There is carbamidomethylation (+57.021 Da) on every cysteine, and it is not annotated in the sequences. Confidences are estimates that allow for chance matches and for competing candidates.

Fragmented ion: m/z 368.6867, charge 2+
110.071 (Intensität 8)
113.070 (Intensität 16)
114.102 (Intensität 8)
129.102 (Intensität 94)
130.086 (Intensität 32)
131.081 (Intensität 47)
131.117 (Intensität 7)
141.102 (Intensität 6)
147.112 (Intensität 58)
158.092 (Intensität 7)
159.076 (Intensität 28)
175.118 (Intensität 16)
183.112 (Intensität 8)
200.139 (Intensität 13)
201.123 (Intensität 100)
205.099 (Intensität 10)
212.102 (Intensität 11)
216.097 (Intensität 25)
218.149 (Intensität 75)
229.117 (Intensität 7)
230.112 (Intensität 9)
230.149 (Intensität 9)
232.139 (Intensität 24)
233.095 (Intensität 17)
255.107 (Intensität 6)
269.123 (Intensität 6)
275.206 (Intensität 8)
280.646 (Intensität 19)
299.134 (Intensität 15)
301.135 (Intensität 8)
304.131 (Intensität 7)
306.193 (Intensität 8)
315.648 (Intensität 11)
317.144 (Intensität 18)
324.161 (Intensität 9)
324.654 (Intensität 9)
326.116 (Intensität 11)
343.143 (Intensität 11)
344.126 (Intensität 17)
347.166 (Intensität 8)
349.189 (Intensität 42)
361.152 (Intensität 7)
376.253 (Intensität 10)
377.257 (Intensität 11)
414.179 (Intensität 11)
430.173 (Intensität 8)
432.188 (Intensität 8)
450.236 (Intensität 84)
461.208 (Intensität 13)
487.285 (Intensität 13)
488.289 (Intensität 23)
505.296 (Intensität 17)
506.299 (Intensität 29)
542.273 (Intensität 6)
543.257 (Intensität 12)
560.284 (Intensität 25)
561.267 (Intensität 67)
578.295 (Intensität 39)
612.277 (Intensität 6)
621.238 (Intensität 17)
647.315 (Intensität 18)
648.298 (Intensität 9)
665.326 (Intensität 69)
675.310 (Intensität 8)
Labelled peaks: {"201.123": "y2-NH3", "129.102": "y1-H2O", "450.236": "y4", "218.149": "y2", "665.326": "y6", "561.267": "y5-NH3", "147.112": "y1", "131.081": "a2", "349.189": "y3", "578.295": "y5", "130.086": "y1-NH3", "159.076": "b2", "216.097": "int(SQ)", "560.284": "y5-H2O", "280.646": "y5-H2O^2+", "317.144": "int(SQT)", "647.315": "y6-H2O", "233.095": "int(TM)", "299.134": "int(SQT-H2O)", "200.139": "y2-H2O", "212.102": "int(QT-H2O)", "343.143": "int(QTM-H2O)", "205.099": "int(TM-CO)", "324.654": "y6-NH3^2+", "324.161": "y6-H2O^2+", "230.112": "int(QT)", "648.298": "y6-NH3", "432.188": "int(QTMA)", "304.131": "int(TMA)", "361.152": "int(QTM)", "269.123": "b3-H2O"}
Top candidate: ASQTMAK, probability 99%
Mods: none | Elemental formula: C29H53N9O11S | Calculated monoisotopic mass: 735.3585 Da | Error: +0.4 ppm | Matched intensity: 72% | Cleavages seen: 6 of 6 | Source protein: NADH-ubiquinone oxidoreductase 75 kDa subunit, mitochondrial (NDUFS1, P28331) | Location: 703-709 | Order not shown by the fragments: none

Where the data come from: organism=Homo sapiens. Conditions of this sample: clinical group: histologically normal; time: adult; material: heart; extract: SDS-PAGE gel protein fractionation; method: gel fractionation, LTQ Orbitrap Elite; fraction: 09. The proteins underwent trypsin digestion. MS2 fragmentation method: HCD.